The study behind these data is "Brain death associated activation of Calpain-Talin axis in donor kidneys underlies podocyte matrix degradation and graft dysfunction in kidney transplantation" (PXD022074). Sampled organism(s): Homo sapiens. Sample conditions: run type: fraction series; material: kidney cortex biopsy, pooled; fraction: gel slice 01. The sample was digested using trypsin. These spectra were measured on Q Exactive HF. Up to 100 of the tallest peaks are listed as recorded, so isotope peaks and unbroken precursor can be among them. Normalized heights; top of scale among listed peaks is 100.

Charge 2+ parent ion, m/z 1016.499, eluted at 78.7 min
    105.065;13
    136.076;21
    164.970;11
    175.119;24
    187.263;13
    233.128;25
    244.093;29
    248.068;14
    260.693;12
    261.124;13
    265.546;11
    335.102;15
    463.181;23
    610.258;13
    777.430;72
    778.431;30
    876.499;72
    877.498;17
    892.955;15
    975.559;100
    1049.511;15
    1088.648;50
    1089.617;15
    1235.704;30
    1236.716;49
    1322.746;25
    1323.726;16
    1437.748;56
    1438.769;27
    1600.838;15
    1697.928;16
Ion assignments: imm. Y at 136.076; y1 at 175.119; internal PY-CO at 233.128; b2 at 248.068; internal PY at 261.124; b3 at 335.102; internal SPYN[+0.9840] at 463.181; y7 at 777.430; y7 M+1 at 778.431; y8 at 876.499; y8 M+1 at 877.498; y16(2+) at 892.955; y9 at 975.559; y10 at 1088.648; y11 at 1235.704; y12 at 1322.746; y13 at 1437.748; y14 at 1600.838
Suggested sequence: SC[+57.0215]SPYN[+0.9840]SFIVVSMLSAIR
Conf.: 95%
Other possibilities: nothing close
Modified residues: carbamidomethylation on C2 and deamidation on N6; Chemical formula: C89H142N22O28S2; Calculated monoisotopic mass: 2030.9805 Da; Backbone bonds with an ion: 11 of 17; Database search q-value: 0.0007; Organism: Homo sapiens; Neutral mass: 2030.983 Da; Order not shown by the fragments: S1-C2, S12-I17